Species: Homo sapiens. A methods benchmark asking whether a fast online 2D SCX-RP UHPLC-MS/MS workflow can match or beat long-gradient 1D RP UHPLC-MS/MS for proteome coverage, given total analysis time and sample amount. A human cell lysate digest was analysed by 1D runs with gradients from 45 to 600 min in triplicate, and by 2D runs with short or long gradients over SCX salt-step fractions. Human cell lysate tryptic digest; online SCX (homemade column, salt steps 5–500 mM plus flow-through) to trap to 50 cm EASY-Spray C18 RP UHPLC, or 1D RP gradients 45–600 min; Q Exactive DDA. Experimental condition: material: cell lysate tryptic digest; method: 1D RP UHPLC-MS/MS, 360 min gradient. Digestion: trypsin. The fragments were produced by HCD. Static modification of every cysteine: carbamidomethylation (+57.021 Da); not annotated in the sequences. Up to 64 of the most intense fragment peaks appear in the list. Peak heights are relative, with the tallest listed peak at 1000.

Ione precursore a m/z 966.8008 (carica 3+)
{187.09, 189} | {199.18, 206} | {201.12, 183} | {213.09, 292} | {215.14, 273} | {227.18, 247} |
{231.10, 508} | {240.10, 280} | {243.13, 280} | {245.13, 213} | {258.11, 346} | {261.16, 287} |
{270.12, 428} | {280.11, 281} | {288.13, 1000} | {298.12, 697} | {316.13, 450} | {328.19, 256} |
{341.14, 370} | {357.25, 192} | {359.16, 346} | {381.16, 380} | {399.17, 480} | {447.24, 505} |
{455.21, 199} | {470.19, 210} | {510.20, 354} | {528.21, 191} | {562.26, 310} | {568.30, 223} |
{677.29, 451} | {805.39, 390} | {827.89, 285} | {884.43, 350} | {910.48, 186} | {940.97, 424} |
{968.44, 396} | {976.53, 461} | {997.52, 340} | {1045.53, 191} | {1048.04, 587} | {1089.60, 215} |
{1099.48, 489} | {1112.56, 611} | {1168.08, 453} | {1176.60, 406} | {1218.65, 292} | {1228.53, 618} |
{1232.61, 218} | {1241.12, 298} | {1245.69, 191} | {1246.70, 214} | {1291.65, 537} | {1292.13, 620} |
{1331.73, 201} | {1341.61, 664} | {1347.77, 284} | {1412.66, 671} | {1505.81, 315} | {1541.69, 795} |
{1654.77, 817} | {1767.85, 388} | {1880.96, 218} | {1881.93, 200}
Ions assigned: 261.16 is y2 +NK; 447.24 is y3 +W; 562.26 is y4 +D; 677.29 is y5 +D; 805.39 is y6 +K; 968.44 is y7 +Y; 1099.48 is y8 +M; 1228.53 is y9 +E; 1341.61 is y10 +L; 1412.66 is y11 +A; 1541.69 is y12 +E; 1654.77 is y13 +L; 827.89 is y13(2+); 1767.85 is y14 +L; 884.43 is y14(2+); 1880.96 is y15 +L; 940.97 is y15(2+); 997.52 is y16(2+) +L; 1048.04 is y17(2+) +T; 1112.56 is y18(2+) +E; 1176.60 is y19(2+) +Q; 1241.12 is y20(2+) +E; 1291.65 is y21(2+) +T; 316.13 is b2 +EW; 1168.08 is y19-NH3(2+); 1232.61 is y20-NH3(2+); 298.12 is b2-H2O; 399.17 is b3-H2O; 528.21 is b4-H2O; 288.13 is a2; 199.18 is internal LL-CO; 213.09 is internal TE-H2O; 215.14 is internal TL; 227.18 is internal LL; 231.10 is internal TE; 240.10 is internal EQ-H2O; 243.13 is internal LE; 258.11 is internal EQ; 341.14 is internal TEQ-H2O; 359.16 is internal TEQ
Candidate: EWTEQETLLLLEALEMYKDDWNK isolated at M+1
Conf.: high
Chemical formula: C131H197N29O43S | Intensity explained: 73% | Neutral mass: 2897.381 Da (M+1 peak)